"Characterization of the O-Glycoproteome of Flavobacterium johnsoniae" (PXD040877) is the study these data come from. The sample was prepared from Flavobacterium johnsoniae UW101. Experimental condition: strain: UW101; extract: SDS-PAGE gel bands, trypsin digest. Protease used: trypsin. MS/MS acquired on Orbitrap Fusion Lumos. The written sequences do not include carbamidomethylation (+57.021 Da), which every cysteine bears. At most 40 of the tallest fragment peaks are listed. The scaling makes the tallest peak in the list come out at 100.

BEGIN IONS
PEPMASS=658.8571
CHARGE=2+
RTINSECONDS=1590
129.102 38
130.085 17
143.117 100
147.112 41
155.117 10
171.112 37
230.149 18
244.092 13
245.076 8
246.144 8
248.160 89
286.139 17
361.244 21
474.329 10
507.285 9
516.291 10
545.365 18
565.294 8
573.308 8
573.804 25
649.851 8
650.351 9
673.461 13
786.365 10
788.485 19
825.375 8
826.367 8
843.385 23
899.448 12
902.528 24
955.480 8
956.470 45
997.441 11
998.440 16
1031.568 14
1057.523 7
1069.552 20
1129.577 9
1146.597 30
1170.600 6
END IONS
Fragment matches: 147.112 [y1] | 248.160 [y2] | 361.244 [y3] | 474.329 [y4] | 545.365 [y5] | 673.461 [y6] | 788.485 [y7] | 902.528 [y8] | 1031.568 [y9] | 516.291 [y9²⁺] | 1146.597 [y10] | 573.804 [y10²⁺] | 171.112 [b2] | 286.139 [b3] | 843.385 [b8] | 956.470 [b9] | 1069.552 [b10] | 1170.600 [b11] | 129.102 [y1-H2O] | 130.085 [y1-NH3] | 230.149 [y2-H2O] | 507.285 [y9-H2O²⁺] | 1129.577 [y10-NH3] | 565.294 [y10-NH3²⁺] | 825.375 [b8-H2O] | 143.117 [a2] | 649.851 [prec-H2O²⁺] | 244.092 [internal-EN] | 245.076 [internal-N[Deamidated]E] | 650.351 [prec-H2O²⁺ iso1]
Candidate peptides:
  GLN[Deamidated]ENDKALITK | 0.99
Modified residues: deamidation on N3 | Calculated monoisotopic mass: 1315.6983 Da | Error: +1.0 ppm | Intensity explained: 88% | Backbone bonds with an ion: 10 of 11 | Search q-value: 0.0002 | Protein: succinate dehydrogenase (Fjoh_0676, A5FM52) | Protein positions: 381-392 | Species: Flavobacterium johnsoniae | Order not fixed by the main ion series: G1-L2